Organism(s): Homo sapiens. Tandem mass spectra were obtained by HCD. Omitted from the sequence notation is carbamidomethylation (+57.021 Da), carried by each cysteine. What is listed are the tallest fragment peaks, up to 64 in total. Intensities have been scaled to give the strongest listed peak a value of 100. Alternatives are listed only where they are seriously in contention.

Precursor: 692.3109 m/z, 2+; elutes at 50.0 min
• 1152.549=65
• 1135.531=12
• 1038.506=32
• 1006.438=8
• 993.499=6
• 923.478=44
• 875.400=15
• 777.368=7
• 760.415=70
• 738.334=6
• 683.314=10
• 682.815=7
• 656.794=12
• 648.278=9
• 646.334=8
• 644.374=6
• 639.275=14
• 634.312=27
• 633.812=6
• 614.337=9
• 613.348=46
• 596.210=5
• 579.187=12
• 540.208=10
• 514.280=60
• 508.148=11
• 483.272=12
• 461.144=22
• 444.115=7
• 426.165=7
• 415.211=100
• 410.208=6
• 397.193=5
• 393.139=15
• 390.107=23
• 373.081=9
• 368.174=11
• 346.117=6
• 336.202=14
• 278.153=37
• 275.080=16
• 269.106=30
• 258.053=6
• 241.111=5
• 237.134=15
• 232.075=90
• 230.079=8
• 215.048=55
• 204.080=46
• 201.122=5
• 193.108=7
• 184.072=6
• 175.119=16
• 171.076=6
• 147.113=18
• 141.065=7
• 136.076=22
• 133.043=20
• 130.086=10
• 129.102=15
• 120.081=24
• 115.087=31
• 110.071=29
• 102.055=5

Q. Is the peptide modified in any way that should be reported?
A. No, nothing to report.

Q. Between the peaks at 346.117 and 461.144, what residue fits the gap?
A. The spacing of 115.027 matches aspartate (D), whose residue mass is 115.027.

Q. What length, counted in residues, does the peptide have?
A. Residue count: 11.

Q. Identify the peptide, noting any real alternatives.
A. ACNDYFVVHMK [near certain]

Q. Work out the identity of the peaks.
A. 110.071 immonium H, 120.081 immonium F, 129.102 y1-H2O, 130.086 y1-NH3, 133.043 immonium C(cam), 136.076 immonium Y, 147.113 y1, 204.080 a2, 230.079 internal-ND, 232.075 b2, 237.134 internal-VH, 241.111 internal-HM-CO, 269.106 internal-HM, 275.080 internal-CN, 278.153 y2, 336.202 internal-VVH, 346.117 b3, 368.174 internal-VHM, 390.107 internal-CND, 393.139 internal-NDY, 410.208 internal-YFV, 415.211 y3, 426.165 internal-DYF, 444.115 b4-NH3, 461.144 b4, 483.272 internal-FVVH, 514.280 y4, 540.208 internal-NDYF, 613.348 y5, 648.278 y10-NH3²⁺, 656.794 y10²⁺, 760.415 y6, 923.478 y7, 1038.506 y8, 1135.531 y9-NH3, 1152.549 y9